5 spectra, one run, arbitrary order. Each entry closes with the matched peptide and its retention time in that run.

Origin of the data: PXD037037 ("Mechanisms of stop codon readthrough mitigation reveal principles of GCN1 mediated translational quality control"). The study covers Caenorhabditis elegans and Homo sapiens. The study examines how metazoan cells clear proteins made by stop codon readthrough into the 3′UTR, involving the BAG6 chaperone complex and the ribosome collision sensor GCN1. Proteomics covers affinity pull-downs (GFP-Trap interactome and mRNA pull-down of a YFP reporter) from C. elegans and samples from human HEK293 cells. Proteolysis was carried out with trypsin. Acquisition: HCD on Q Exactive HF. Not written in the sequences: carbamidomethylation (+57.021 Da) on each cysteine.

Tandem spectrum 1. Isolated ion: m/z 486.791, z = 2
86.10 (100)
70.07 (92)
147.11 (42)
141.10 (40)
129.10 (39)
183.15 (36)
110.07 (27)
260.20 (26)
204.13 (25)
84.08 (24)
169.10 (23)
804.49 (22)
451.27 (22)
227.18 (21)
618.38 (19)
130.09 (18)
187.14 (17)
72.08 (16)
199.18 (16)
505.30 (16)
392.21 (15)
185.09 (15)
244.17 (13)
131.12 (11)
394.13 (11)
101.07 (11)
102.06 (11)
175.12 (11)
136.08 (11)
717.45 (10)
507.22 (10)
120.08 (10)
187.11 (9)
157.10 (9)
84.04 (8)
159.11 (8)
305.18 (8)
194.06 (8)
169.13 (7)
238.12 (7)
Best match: APSVILSSAK
Estimated probability: 0.99
Peak labels: immonium P at 70.07, immonium V at 72.08, immonium K-NH3 at 84.08, immonium L/I at 86.10, y1-H2O at 129.10, y1-NH3 at 130.09, a2 at 141.10, y1 at 147.11, internal PS-CO at 157.10, internal SV-CO at 159.11, b2 at 169.10, internal PS at 185.09, internal SV at 187.11, internal IL-CO at 199.18, internal IL at 227.18, b3-H2O at 238.12, y3 at 305.18, y4 at 392.21, y9^2 at 451.27, y5 at 505.30, y6 at 618.38, y7 at 717.45, y8 at 804.49
Elution time: 57.4 minutes

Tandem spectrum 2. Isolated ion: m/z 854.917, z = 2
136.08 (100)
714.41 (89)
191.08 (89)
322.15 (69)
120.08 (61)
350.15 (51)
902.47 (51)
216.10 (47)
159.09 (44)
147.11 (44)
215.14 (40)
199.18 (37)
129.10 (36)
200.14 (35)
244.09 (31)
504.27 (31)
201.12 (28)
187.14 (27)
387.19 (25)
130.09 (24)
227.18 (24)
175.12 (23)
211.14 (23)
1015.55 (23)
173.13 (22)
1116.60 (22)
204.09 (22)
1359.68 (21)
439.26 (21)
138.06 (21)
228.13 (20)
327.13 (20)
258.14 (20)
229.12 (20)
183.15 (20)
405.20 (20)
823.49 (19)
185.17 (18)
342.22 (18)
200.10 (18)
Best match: YWNETLGMPIVEEK
Estimated probability: 0.99
Peak labels: y1-H2O at 129.10, y1-NH3 at 130.09, immonium Y at 136.08, y1 at 147.11, immonium W at 159.09, internal PI-CO at 183.15, internal TL-CO at 187.14, internal VE-CO at 201.12, internal PI at 211.14, internal TL at 215.14, internal NE-CO at 216.10, internal VE at 229.12, internal NE at 244.09, y2-H2O at 258.14, a2 at 322.15, b2 at 350.15, y3-H2O at 387.19, y3 at 405.20, internal PIVE at 439.26, y4 at 504.27, y6 at 714.41, y8 at 902.47, y9 at 1015.55, y10 at 1116.60, y12 at 1359.68
Elution time: 134.7 minutes

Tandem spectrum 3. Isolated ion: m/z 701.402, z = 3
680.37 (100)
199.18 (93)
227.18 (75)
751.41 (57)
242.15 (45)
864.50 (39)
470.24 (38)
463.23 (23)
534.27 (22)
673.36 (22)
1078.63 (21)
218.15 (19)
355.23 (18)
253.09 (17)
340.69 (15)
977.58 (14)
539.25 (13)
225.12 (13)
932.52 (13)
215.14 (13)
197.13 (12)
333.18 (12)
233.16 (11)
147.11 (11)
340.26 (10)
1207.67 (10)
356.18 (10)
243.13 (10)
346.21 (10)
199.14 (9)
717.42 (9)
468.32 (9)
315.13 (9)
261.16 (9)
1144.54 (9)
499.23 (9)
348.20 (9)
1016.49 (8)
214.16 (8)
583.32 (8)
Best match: LLLQLENAETLLAPLHDAK
Estimated probability: 0.99
Peak labels: y1 at 147.11, internal TL-H2O at 197.13, a2 at 199.18, internal LQ-CO at 214.16, internal TL at 215.14, y2 at 218.15, b2 at 227.18, internal LQ at 242.15, internal HD at 253.09, internal ENA at 315.13, y3 at 333.18, b3 at 340.26, y6^2 at 340.69, internal PLH at 348.20, internal LLQ at 355.23, internal PLHD at 463.23, b4 at 468.32, y4 at 470.24, internal PLHDA at 534.27, y5 at 583.32, y6 at 680.37, y7 at 751.41, y8 at 864.50, y9 at 977.58, y10 at 1078.63, y11 at 1207.67
Elution time: 142.5 minutes

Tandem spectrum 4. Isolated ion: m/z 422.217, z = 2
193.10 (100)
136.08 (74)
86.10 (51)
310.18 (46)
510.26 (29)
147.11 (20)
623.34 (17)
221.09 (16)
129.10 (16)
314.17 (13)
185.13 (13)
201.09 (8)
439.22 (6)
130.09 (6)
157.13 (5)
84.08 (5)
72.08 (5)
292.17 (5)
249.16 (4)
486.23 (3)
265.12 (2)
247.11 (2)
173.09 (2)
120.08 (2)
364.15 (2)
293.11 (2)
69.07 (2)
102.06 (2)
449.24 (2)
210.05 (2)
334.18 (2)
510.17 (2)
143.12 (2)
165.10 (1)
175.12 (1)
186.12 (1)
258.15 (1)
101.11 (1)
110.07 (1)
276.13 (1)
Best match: GYIAEYK
Estimated probability: 0.99
Peak labels: immonium K-NH3 at 84.08, immonium L/I at 86.10, immonium K at 101.11, immonium E at 102.06, y1-H2O at 129.10, y1-NH3 at 130.09, immonium Y at 136.08, y1 at 147.11, internal IA-CO at 157.13, internal AE-CO at 173.09, internal IA at 185.13, a2 at 193.10, internal AE at 201.09, b2 at 221.09, internal EY-CO at 265.12, y2-H2O at 292.17, internal EY at 293.11, y2 at 310.18, internal IAE at 314.17, b3 at 334.18, internal AEY at 364.15, y3 at 439.22, y4 at 510.26, y5 at 623.34
Elution time: 42.8 minutes

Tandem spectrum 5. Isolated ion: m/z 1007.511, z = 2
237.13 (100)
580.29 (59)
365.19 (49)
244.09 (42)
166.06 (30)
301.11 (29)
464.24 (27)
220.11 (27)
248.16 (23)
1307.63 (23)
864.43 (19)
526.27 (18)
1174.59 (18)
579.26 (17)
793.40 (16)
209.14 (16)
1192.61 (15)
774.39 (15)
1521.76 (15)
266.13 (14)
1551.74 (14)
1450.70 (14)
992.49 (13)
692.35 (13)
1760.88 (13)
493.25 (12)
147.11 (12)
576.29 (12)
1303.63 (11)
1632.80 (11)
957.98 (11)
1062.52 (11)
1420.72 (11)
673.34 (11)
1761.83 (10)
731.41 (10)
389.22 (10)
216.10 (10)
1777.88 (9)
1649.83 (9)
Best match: VHQQTIDSIQATLDSETK
Estimated probability: 0.99
Peak labels: y1 at 147.11, a2 at 209.14, b2 at 237.13, y2 at 248.16, internal HQ at 266.13, b3 at 365.19, y4 at 464.24, b4 at 493.25, b5-H2O at 576.29, y5 at 579.26, y6 at 692.35, y7 at 793.40, y8 at 864.43, y17^2 at 957.98, y9 at 992.49, y11-H2O at 1174.59, y11 at 1192.61, y12 at 1307.63, y13 at 1420.72, y14 at 1521.76, y15-NH3 at 1632.80, y15 at 1649.83, y16 at 1777.88
Further peaks fit a co-eluting peptide: NEGYTFESAEITFHNQK/2 at m/z 1007.96, with b2 at 244.09, b3 at 301.11, y3 at 389.22, y4 at 526.27, y5 at 673.34, y6 at 774.39, y11 at 1303.63, y12 at 1450.70, y13 at 1551.74
Elution time: 95.4 minutes